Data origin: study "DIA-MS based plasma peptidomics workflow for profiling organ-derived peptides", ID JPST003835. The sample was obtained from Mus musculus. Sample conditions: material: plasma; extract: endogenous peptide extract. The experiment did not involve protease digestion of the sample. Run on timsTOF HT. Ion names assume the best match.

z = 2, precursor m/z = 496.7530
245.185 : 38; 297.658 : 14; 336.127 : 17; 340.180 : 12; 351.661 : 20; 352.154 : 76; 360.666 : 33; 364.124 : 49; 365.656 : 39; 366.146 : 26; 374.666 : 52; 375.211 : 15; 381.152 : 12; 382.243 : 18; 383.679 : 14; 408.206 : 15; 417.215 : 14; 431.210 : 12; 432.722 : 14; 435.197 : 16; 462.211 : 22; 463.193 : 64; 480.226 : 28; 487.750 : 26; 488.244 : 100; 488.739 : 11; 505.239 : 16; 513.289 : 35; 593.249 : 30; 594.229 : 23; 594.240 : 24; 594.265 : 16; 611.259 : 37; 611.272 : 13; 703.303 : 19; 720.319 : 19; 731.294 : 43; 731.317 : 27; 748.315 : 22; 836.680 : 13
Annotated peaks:
245.185	y2
382.243	y3
513.289	y4
375.211	y6^2
432.722	y7^2
381.152	b3
480.226	b4
611.259	b5
748.315	b6
374.666	b6^2
431.210	b7^2
364.124	b3-17
462.211	b4-18
463.193	b4-17
593.249	b5-18
594.229	b5-17
731.294	b6-17
365.656	b6-18^2
366.146	b6-17^2
487.750	precursor-18^2
488.244	precursor-17^2
505.239	int. HVMH
Call: QDHVMHLL
Probability: 99%
Close rivals: none found
Elemental formula: C43H69N13O12S; Precursor mass error: +0.5 ppm; Bonds covered: 7 of 7; From protein: H-2 class II histocompatibility antigen gamma chain (Cd74, P04441); Location: 122-129; Measured neutral mass: 991.491 Da